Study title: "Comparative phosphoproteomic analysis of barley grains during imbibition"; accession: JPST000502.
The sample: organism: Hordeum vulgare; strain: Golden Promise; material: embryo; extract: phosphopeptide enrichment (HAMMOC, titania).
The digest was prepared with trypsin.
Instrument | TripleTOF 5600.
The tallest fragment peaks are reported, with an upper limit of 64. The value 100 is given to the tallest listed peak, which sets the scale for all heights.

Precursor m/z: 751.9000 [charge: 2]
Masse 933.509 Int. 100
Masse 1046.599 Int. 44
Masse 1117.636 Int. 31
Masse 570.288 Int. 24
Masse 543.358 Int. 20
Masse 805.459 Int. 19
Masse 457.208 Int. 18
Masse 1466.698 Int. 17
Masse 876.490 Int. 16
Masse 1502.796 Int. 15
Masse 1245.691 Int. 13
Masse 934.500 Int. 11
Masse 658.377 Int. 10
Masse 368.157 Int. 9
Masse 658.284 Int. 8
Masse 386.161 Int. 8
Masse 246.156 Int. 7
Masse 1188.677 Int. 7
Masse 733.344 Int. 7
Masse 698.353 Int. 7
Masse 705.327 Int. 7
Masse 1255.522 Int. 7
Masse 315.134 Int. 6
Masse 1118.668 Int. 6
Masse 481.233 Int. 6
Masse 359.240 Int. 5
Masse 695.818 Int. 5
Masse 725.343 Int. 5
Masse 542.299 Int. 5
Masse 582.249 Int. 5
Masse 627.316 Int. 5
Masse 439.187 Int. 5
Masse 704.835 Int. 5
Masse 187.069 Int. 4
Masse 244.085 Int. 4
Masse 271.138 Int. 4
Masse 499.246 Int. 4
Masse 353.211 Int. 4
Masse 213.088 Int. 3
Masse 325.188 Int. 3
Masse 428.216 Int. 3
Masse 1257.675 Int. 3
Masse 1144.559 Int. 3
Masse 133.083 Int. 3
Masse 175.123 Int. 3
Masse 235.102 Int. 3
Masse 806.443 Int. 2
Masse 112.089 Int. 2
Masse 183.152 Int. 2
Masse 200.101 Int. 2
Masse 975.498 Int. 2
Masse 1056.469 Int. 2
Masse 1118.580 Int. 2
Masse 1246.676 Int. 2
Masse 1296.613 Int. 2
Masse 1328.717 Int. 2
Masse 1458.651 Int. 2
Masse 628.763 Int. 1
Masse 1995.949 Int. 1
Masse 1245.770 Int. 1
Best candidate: DAAGAALGAFDALLAR (confidence 99%)
Molecular formula: C66H107N19O21; Calculated monoisotopic mass: 1501.7889 Da; Precursor mass error: -2.3 ppm; Bonds covered: 12 of 15; Precursor neutral mass: 1501.785 Da; Residues the ladder does not order: D1-A2, A12-L13, A15-R16
Peaks accounted for: 187.069 [b2], 200.101 [AAG internal], 246.156 [y2], 271.138 [AAGA internal], 315.134 [b4], 359.240 [y3], 368.157 [b5-H2O], 386.161 [b5], 439.187 [b6-H2O], 457.208 [b6], 543.358 [y5], 570.288 [b7], 627.316 [b8], 658.377 [y6], 698.353 [b9], 805.459 [y7], 876.490 [y8], 933.509 [y9], 1046.599 [y10], 1117.636 [y11], 1144.559 [b13], 1188.677 [y12], 1245.691 [y13], 1502.796 [parent]